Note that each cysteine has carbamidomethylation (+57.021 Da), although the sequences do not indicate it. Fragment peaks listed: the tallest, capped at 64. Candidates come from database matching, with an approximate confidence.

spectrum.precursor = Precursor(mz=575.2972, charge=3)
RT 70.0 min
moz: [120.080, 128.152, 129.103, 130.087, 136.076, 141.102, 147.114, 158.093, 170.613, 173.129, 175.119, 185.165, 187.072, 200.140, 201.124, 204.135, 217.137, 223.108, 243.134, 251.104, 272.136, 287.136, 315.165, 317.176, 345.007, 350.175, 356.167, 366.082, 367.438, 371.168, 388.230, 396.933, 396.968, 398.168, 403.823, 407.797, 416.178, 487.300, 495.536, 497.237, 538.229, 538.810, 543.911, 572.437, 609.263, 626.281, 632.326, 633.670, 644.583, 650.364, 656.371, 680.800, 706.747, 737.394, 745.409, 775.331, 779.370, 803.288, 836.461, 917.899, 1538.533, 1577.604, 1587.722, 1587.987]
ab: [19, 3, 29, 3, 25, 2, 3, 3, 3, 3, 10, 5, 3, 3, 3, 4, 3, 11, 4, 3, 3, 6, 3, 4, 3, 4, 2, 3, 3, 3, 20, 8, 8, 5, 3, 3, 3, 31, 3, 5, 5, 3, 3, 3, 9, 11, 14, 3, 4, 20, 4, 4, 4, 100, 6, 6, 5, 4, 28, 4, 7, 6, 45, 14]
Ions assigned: y1 at 175.119 | y3 at 388.230 | y4 at 487.300 | y5 at 650.364 | y6 at 737.394 | y7 at 836.461 | b4 at 416.178 | b7 at 775.331 | y1-NH3 at 158.093 | y2-NH3 at 272.136 | y5-NH3++ at 317.176 | b4-H2O at 398.168 | b5-H2O at 497.237 | b6-H2O at 626.281 | internal-SY-CO at 223.108 | internal-SY at 251.104 | internal-TGQ at 287.136 | internal-VSY at 350.175 | immonium Y at 136.076
Leading candidate: ETGQVEMLVSYVVNR
ID confidence: 99%
Not ruled out: none close
Elemental formula: C74H122N20O25S
Intensity explained: 51%
Backbone bonds with an ion: 8 of 14
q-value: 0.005
Precursor neutral mass: 1722.870 Da
Likely interfering peptide: HEAAEALGSILGELEGK/3 at m/z 575.30, with y1 at 147.114 | y2 at 204.135 | b5 at 538.229 | b6 at 609.263 | y6 at 632.326 | y7 at 745.409 | b8 at 779.370

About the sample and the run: Organism: Schistosoma mansoni. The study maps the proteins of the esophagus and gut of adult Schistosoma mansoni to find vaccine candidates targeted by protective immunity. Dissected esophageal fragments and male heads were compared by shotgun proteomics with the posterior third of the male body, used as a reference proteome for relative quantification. Peptides were produced with trypsin as the protease.